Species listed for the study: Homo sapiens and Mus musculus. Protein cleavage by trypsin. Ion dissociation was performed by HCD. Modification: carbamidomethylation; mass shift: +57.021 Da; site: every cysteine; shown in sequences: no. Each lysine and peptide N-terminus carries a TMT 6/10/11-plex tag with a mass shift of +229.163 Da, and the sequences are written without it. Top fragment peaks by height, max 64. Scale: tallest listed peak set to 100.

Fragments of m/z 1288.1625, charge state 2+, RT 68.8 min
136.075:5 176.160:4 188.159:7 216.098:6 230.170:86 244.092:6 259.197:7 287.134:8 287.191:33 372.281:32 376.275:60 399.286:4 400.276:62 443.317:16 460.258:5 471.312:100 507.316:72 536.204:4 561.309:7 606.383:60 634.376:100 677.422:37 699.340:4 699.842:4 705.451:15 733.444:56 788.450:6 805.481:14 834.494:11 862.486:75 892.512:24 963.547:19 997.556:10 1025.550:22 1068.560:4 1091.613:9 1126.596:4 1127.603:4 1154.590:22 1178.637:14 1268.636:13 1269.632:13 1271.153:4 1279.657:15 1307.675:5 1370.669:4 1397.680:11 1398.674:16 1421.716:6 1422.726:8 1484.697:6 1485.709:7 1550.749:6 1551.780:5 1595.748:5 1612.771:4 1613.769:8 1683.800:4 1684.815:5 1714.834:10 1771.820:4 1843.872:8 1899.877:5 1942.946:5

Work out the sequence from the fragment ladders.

The precursor ion (m/z 1288.1625, charge 2+) has a neutral mass of 2574.310 Da.

y series, reading in from the C-terminus, initial value water plus a proton (19.018):
y1 376.275: +357.257 = K(+229.16)
y2 507.316: +131.041 = M
y3 606.383: +99.067 = V
y4 677.422: +71.039 = A
y5 805.481: +128.059 = Q
y6 892.512: +87.031 = S
y7 963.547: +71.035 = A
y8 1091.613: +128.066 = Q
y9 1178.637: +87.024 = S
y10 1307.675: +129.038 = E
y11 1421.716: +114.041 = N
What is left from the last y ion to MH+: 1153.60 = an unassigned stretch

Reading from the N-terminal end, the b series starts at a proton (1.007):
b1 287.191: +286.184 = G with the terminal +229.16
b2 400.276: +113.085 = L/I
b3 471.312: +71.036 = A
b4 634.376: +163.064 = Y
b5 733.444: +99.068 = V
b6 862.486: +129.042 = E
b7 1025.550: +163.064 = Y
b8 1154.590: +129.040 = E
b9 1268.636: +114.046 = N
b10 1397.680: +129.044 = E
b11 1484.697: +87.017 = S
b12 1612.771: +128.074 = Q
b13 1683.800: +71.029 = A

GLAYVEYENESQASQAVMK is the matched peptide, and its calculated mass is 2574.304 Da. The ladders do not distinguish L from I.

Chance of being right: 0.99
Fragment annotation: 136.075 imm. Y, 216.098 internal SQ, 230.170 cleaved tag, 244.092 internal EN, 259.197 a1, 287.134 internal SQA, 287.191 b1, 372.281 a2, 376.275 y1, 400.276 b2, 443.317 a3, 471.312 b3, 507.316 y2, 606.383 y3, 634.376 b4, 677.422 y4, 705.451 a5, 733.444 b5, 788.450 y5-NH3, 805.481 y5, 834.494 a6, 862.486 b6, 892.512 y6, 963.547 y7, 997.556 a7, 1025.550 b7, 1091.613 y8, 1126.596 a8, 1127.603 a8 13C, 1154.590 b8, 1178.637 y9, 1268.636 b9, 1269.632 b9 13C, 1307.675 y10, 1397.680 b10, 1398.674 b10 13C, 1421.716 y11, 1422.726 y11 13C, 1484.697 b11, 1485.709 b11 13C, 1595.748 b12-NH3, 1612.771 b12, 1613.769 b12 13C, 1683.800 b13, 1684.815 b13 13C